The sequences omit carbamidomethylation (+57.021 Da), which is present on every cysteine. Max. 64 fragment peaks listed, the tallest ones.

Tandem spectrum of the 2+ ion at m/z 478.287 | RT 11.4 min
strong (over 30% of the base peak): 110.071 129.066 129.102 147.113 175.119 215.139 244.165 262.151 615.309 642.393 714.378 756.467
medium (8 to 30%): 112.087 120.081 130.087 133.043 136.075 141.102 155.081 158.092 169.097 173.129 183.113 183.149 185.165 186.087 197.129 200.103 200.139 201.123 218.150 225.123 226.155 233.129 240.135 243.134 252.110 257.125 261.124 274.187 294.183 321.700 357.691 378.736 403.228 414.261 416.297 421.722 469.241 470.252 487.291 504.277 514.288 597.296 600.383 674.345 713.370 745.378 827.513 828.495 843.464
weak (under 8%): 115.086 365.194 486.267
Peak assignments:
112.087: immonium R-NH3
129.066: b2+
129.102: y1-H2O+
130.087: y1-NH3+
147.113: y1+
200.103: b3+
257.125: b4+
378.736: y7++
414.261: y8++
487.291: y4+
600.383: y5+
756.467: y7+
827.513: y8+
Likeliest peptide: GAAGVIRPSK (confidence 95%)
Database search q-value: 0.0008
Measured neutral mass: 954.559 Da
Residues the ladder does not order: G1-A2, R7-S9

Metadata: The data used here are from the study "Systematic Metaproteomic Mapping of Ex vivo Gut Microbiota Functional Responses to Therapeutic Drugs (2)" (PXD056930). Recorded for this sample: organism: human gut metagenome; material: feces (ex vivo cultured gut microbiota). Protease: trypsin. Peptides were fragmented with HCD and the spectra were recorded on Orbitrap Exploris 480.